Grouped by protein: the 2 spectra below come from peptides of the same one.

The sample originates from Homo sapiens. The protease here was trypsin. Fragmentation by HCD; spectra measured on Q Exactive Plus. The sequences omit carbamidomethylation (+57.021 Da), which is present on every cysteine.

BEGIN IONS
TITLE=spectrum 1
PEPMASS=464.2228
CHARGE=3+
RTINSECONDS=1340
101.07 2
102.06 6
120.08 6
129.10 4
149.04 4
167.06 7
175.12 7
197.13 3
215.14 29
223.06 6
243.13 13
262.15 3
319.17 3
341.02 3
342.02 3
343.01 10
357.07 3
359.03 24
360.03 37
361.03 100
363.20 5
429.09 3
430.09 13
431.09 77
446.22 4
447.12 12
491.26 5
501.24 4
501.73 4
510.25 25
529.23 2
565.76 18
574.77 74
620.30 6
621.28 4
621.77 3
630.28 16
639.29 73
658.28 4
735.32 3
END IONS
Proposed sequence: LEEQRDEQTSR
ID confidence: 99%
Peak labels: imm. Q at 101.07; imm. E at 102.06; y1 at 175.12; a2 at 215.14; b2 at 243.13; y2 at 262.15; y3 at 363.20; y7++ at 446.22; y4 at 491.26; y8-H2O++ at 501.24; y8-NH3++ at 501.73; y8++ at 510.25; internal EQRD at 529.23; y9-H2O++ at 565.76; y9++ at 574.77; y5 at 620.30; y10-H2O++ at 630.28; y10++ at 639.29; y6 at 735.32

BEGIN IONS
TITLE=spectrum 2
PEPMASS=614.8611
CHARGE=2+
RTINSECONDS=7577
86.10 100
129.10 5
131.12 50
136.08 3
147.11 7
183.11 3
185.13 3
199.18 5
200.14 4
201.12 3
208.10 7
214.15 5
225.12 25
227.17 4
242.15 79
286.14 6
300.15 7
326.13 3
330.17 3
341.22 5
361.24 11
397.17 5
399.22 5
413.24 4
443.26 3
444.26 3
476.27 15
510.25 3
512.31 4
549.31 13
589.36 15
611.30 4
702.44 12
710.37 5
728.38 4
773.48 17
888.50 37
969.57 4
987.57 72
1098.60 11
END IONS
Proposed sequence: LQVDALIDTIK
ID confidence: 99%
Peak labels: imm. L/I at 86.10; y1-H2O at 129.10; y1 at 147.11; internal AL at 185.13; internal LI-CO at 199.18; a2 at 214.15; b2-NH3 at 225.12; internal LI at 227.17; b2 at 242.15; internal VDA at 286.14; internal DAL at 300.15; internal IDT at 330.17; b3 at 341.22; y3 at 361.24; internal VDAL at 399.22; internal DALI at 413.24; y4 at 476.27; b5-NH3 at 510.25; y10-H2O++ at 549.31; y5 at 589.36; y6 at 702.44; y7 at 773.48; y8 at 888.50; y9-H2O at 969.57; y9 at 987.57; y10-NH3 at 1098.60

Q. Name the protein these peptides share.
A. Unconventional myosin-XVIIIa (MYO18A, Q92614).